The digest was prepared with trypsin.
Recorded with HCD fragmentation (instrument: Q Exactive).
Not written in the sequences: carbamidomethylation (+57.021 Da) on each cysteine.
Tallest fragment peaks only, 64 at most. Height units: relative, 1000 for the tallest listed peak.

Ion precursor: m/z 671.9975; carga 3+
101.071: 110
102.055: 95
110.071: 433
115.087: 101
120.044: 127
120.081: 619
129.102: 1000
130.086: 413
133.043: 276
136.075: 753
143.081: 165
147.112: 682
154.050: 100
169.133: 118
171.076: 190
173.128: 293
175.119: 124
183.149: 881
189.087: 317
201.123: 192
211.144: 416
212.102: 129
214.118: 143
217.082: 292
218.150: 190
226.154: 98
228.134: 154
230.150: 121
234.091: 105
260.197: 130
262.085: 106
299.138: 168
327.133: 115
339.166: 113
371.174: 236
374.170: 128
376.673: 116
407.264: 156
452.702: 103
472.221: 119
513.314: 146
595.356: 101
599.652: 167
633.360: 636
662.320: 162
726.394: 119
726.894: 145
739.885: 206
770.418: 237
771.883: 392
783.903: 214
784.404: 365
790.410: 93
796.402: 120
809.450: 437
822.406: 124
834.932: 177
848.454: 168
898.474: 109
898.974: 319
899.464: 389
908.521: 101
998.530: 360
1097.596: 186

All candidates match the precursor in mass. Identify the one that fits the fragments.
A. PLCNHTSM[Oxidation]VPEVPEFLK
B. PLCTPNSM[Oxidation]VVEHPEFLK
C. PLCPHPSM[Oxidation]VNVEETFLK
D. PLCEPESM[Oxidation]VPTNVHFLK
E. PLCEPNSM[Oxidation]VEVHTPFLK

Which one? B, PLCTPNSM[Oxidation]VVEHPEFLK. b and y ions matched in the spectrum: 7 for A, 13 for B, 6 for C, 6 for D and 6 for E.

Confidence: confident
Identified fragments: 102.055 = imm E, 110.071 = imm H, 120.081 = imm F, 129.102 = y1-18, 130.086 = y1-17, 133.043 = imm C(cam), 147.112 = y1, 183.149 = a2, 211.144 = b2, 212.102 = internal PN, 234.091 = internal CT-28, 260.197 = y2, 262.085 = internal CT, 371.174 = b3, 374.170 = internal PEF, 407.264 = y3, 472.221 = b4, 633.360 = y5, 739.885 = y13-64^2+, 770.418 = y6, 771.883 = y13^2+, 790.410 = y14-64^2+, 822.406 = y14^2+, 899.464 = y7, 998.530 = y8, 1097.596 = y9